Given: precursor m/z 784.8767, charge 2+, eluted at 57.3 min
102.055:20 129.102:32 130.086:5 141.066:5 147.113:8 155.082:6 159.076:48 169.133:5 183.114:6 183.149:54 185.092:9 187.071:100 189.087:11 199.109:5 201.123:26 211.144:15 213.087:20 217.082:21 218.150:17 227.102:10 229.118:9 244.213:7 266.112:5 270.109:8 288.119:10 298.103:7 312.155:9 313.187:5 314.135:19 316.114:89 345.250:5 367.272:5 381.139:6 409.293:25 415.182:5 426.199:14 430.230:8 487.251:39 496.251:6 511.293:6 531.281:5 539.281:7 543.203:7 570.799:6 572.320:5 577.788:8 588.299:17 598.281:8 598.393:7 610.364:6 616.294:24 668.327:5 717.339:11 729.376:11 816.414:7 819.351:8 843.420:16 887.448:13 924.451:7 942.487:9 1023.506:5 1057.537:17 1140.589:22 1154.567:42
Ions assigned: 102.055 immonium E, 129.102 y1-H2O, 130.086 y1-NH3, 147.113 y1, 155.082 int GP, 159.076 a2, 185.092 int PD-CO, 187.071 b2, 201.123 y2-NH3, 213.087 int PD, 218.150 y2, 229.118 int EV, 270.109 int GPD, 288.119 a3, 298.103 b3-H2O, 312.155 int VPD, 316.114 b3, 415.182 b4, 426.199 int PDVN, 430.230 y4, 487.251 y5, 539.281 int PDVNI, 577.788 y11²⁺, 598.281 y6-H2O, 616.294 y6, 668.327 int PDVNIE, 729.376 y7, 843.420 y8, 942.487 y9, 1154.567 y11
Top hit: DAEVPDVNIEGPDAK
P(correct): 0.99
PTMs: none | Theoretical neutral mass: 1567.7366 Da | Error: +1.4 ppm | Bond coverage: 11 of 14 | Species: Homo sapiens | Precursor neutral mass: 1567.739 Da | Stretches of unproven order: D1-A2, P5-D6, P12-D13

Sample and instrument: The origin of the sample is Homo sapiens. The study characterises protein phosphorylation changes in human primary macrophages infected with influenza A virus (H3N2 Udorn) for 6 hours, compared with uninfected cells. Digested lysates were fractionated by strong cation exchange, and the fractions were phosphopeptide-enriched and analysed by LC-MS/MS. Recorded for this sample: material: primary macrophages; treatment: uninfected; time: 6 h; extract: phosphopeptide enrichment (iron affinity); method: Q Exactive positive DDA top10 HCD, 110 min gradient. Tandem mass spectra were obtained by HCD.